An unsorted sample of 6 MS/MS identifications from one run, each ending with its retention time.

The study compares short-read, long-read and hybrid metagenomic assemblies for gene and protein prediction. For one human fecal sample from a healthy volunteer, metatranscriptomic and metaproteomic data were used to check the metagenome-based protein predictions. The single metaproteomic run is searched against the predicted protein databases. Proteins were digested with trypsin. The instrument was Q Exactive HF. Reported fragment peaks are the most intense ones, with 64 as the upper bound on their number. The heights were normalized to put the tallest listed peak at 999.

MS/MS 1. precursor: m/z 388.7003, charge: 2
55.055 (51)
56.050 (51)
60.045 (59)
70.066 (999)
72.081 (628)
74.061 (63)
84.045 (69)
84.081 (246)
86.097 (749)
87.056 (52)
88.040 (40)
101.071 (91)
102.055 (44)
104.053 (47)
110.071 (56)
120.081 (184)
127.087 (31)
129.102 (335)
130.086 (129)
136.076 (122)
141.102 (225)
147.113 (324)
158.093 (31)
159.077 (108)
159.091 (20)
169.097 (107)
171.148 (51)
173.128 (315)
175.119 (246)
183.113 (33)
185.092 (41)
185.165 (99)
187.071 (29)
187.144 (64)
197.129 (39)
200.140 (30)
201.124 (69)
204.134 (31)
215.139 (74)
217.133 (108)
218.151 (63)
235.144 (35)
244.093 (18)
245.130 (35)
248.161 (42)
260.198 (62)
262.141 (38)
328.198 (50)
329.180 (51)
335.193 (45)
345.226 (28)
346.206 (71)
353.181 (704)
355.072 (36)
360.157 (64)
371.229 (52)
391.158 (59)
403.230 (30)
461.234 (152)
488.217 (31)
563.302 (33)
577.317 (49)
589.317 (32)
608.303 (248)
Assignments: 70.066 immonium P, 353.181 y6 2+, 129.102 y1-H2O, 147.113 y1, 608.303 y5, 84.081 immonium K-NH3, 141.102 a2, 120.081 immonium F, 461.234 y4, 130.086 y1-NH3, 217.133 internal-PF-CO, 169.097 b2, 101.071 immonium Q, 346.206 y3, 201.124 y2-NH3, 84.045 immonium Q-NH3, 360.157 internal-PFD, 218.151 y2, 391.158 internal-FDQ, 329.180 y3-NH3, 328.198 y3-H2O, 88.040 immonium D, 245.130 internal-PF, 200.140 y2-H2O, 244.093 internal-DQ
ID: APFDQAK 0.99
Eluted at 18.2 min

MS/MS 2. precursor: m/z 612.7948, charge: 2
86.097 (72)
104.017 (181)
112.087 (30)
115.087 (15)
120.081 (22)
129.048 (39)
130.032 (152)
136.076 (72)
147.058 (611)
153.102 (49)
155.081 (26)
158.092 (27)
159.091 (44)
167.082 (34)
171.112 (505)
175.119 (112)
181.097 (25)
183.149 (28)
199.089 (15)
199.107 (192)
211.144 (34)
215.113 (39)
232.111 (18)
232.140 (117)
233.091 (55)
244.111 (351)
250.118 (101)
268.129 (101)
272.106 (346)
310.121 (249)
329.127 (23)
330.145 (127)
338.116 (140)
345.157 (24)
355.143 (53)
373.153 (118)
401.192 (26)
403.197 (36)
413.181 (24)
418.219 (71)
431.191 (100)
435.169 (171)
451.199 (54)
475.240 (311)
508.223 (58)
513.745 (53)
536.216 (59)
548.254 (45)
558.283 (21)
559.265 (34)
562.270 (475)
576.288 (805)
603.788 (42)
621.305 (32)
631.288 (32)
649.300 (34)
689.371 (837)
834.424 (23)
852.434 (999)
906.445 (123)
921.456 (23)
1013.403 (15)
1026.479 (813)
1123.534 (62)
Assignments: 852.434 y7, 689.371 y6, 1026.479 y8, 576.288 y5, 171.112 a2, 562.270 y9 2+, 244.111 internal-PC[Propionamide]-CO, 272.106 internal-PC[Propionamide], 475.240 y4, 310.121 internal-C[Propionamide]Y-CO, 199.107 b2, 435.169 internal-PC[Propionamide]Y, 338.116 internal-C[Propionamide]Y, 373.153 b3, 232.140 y2, 175.119 y1, 86.097 immonium L/I, 136.076 immonium Y, 418.219 y3, 1123.534 y9, 536.216 b4, 508.223 a4, 451.199 internal-C[Propionamide]YI, 513.745 y8 2+, 355.143 b3-H2O, 548.254 internal-PC[Propionamide]YI, 159.091 immonium W, 603.788 precursor-H2O 2+, 215.113 y2-NH3, 649.300 b5, 559.265 y5-NH3, 621.305 a5, 631.288 b5-H2O, 112.087 immonium R-NH3, 158.092 y1-NH3, 401.192 y3-NH3, 181.097 b2-H2O, 345.157 a3, 834.424 y7-H2O
ID: TPC[Propionamide]YITGWGR 0.90
Eluted at 55.3 min

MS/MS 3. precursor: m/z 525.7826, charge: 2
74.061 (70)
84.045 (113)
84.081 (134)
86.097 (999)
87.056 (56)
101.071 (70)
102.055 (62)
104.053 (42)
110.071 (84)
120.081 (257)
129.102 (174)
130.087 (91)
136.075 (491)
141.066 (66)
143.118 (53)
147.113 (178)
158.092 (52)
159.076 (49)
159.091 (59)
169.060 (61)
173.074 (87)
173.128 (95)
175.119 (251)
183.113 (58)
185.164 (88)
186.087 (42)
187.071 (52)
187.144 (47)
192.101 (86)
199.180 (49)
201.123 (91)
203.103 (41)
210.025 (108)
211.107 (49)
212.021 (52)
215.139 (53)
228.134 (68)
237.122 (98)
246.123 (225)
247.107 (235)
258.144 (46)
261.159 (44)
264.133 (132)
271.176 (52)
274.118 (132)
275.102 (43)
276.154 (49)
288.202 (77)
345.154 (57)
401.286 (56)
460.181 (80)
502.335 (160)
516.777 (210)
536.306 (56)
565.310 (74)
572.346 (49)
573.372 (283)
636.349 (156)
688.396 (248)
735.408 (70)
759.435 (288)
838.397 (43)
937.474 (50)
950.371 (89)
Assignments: 86.097 immonium L/I, 136.075 immonium Y, 759.435 y7, 573.372 y5, 175.119 y1, 688.396 y6, 516.777 precursor-H2O 2+, 502.335 y4, 274.118 b2-H2O, 264.133 a2, 84.045 immonium Q-NH3, 460.181 b4-H2O, 288.202 y2, 74.061 immonium T, 101.071 a1, 345.154 b3-H2O, 401.286 y3, 215.139 internal-TL, 271.176 y2-NH3, 158.092 y1-NH3, 187.071 internal-AN[Deamidated], 159.076 internal-AN[Deamidated]-CO, 187.144 internal-TL-CO, 275.102 b2-NH3
ID: QYAN[Deamidated]ATLLR 0.99
Eluted at 44.7 min

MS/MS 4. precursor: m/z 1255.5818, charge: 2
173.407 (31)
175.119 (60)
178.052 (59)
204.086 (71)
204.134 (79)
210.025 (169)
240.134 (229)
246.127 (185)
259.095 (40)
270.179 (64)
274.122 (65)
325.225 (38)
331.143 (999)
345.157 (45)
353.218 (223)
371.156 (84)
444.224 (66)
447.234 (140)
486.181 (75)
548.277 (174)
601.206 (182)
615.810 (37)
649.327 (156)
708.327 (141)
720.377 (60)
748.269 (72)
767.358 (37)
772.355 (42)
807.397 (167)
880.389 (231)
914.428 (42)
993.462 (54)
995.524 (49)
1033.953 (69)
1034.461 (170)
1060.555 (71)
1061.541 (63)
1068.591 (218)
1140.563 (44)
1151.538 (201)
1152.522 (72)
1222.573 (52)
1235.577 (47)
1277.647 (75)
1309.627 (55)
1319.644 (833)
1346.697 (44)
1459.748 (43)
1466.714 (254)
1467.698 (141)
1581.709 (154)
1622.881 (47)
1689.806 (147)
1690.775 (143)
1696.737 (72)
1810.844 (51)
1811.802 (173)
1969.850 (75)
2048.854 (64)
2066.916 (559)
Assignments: 331.143 b3, 1319.644 y13, 2066.916 y20, 1466.714 y14, 880.389 y8, 1151.538 y11, 246.127 internal-C[Carbamidomethyl]L-CO, 601.206 internal-PSADDD, 548.277 y5, 1811.802 y17, 649.327 y6, 1581.709 y15, 447.234 y4, 371.156 internal-PSAD, 204.134 y2, 1969.850 y19, 486.181 internal-PSADD, 1696.737 y16, 1033.953 y20 2+, 444.224 b4, 274.122 internal-C[Carbamidomethyl]L, 2048.854 y20-H2O, 720.377 y7, 993.462 y9, 1222.573 y12, 345.157 internal-LC[Carbamidomethyl]A
ID: AVC[Carbamidomethyl]LPSADDDFPAGTLC[Carbamidomethyl]ATTGWGK 0.90
Eluted at 85.0 min

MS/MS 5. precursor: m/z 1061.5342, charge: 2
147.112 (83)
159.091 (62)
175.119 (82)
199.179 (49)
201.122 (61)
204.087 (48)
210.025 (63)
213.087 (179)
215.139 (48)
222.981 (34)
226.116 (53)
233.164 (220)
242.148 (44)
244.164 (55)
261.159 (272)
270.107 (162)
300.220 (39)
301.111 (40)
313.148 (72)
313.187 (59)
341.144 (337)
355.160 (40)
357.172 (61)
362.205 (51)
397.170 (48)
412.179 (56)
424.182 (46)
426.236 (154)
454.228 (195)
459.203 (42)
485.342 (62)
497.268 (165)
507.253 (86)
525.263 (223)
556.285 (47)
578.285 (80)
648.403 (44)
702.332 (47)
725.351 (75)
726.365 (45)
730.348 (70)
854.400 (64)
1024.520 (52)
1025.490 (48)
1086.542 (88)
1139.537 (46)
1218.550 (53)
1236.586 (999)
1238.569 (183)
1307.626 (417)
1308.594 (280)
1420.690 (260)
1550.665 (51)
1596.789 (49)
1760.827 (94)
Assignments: 1236.586 y11, 1307.626 y12, 341.144 internal-PDGA, 261.159 b2, 1420.690 y13, 525.263 internal-PDGALA, 233.164 a2, 454.228 internal-PDGAL, 213.087 internal-PD, 270.107 internal-PDG, 1760.827 y17, 507.253 y4, 147.112 y1, 578.285 y5, 725.351 y6, 854.400 y7, 159.091 immonium W, 357.172 internal-DGAL, 313.187 internal-GALA, 1218.550 y11-H2O, 1024.520 y9, 362.205 b3, 215.139 internal-LT, 702.332 b7, 556.285 b5-H2O, 1139.537 y10, 242.148 internal-GAL, 355.160 internal-APDA
ID: FLTPDGALAPDAVEFASSWK 0.99
Eluted at 97.8 min

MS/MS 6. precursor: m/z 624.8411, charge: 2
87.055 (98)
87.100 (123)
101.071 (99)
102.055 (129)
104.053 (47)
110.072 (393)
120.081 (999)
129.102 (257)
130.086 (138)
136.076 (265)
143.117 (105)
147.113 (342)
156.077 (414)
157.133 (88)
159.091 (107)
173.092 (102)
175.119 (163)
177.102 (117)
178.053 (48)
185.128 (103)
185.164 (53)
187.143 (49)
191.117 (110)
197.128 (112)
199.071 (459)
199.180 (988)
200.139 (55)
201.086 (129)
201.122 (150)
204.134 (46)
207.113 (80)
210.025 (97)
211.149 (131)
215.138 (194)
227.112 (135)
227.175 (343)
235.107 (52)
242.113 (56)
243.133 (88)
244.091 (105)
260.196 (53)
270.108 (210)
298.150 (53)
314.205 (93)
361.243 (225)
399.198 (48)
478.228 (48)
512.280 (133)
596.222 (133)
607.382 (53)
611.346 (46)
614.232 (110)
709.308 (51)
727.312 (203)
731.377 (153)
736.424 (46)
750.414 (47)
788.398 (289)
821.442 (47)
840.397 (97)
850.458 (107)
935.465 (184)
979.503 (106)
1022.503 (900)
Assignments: 120.081 immonium F, 199.180 a2, 1022.503 y9, 227.175 b2, 788.398 y7, 935.465 y8, 731.377 y6, 87.055 immonium N, 314.205 b3, 478.228 y4
ID: IISFGPRPTNF 0.99
Eluted at 64.9 min